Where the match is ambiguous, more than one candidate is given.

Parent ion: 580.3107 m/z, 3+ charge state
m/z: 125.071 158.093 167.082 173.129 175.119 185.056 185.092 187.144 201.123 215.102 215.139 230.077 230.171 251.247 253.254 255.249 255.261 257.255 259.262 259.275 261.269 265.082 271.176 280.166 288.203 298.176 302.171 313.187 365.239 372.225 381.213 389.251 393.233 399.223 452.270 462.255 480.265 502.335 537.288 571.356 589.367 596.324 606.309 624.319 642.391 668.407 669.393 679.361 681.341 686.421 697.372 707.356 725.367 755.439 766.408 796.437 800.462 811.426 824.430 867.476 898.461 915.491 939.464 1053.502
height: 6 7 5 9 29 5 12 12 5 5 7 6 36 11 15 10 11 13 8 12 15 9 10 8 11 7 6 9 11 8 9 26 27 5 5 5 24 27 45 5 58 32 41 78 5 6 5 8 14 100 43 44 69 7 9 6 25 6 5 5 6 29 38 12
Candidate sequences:
1) [+229.1629]-YSGSTVDNPSLTIR (almost certain)
Mods: a TMT 6/10/11-plex tag on the N-terminus; Theoretical neutral mass: 1737.9100 Da; Precursor mass error: +0.1 ppm; Intensity explained: 84%; Backbone bonds with an ion: 13 of 13; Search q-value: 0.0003; Protein's organism: Mytilus galloprovincialis; Neutral mass: 1737.910 Da
Peak assignments:
ion	m/z
y1	175.119
y2	288.203
y3	389.251
y4	502.335
y5	589.367
y6	686.421
y7	800.462
y8	915.491
b1	393.233
b2	480.265
b3	537.288
b4	624.319
b5	725.367
b6	824.430
b7	939.464
b8	1053.502
y1-NH3	158.093
y2-NH3	271.176
y3-NH3	372.225
y5-H2O	571.356
y6-H2O	668.407
y6-NH3	669.393
y8-NH3	898.461
b2-H2O	462.255
b4-H2O	606.309
b5-H2O	707.356
a1	365.239
a2	452.270
a4	596.324
a5	697.372
a6	796.437
PS-H2O internal	167.082
TV-CO internal	173.129
PS internal	185.092
LT-CO internal	187.144
TV internal	201.123
VD internal	215.102
LT internal	215.139
DN internal	230.077
PSL-H2O internal	280.166
PSL internal	298.176
SLT internal	302.171
PSLT internal	399.223
cleaved tag	230.171

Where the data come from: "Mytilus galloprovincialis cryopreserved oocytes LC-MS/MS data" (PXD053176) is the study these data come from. organism=Mytilus galloprovincialis. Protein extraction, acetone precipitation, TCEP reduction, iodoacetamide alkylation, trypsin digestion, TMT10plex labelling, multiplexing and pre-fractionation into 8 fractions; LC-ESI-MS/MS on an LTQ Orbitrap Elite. The sample: material: oocytes; multiplexed conditions: seawater control, DMSO 1.5 M, ethylene glycol 1.5 M, each cryoprotectant with flash freezing or monitored slow freezing; fraction: 3. Protein cleavage by trypsin. Which instrument? LTQ Orbitrap Elite.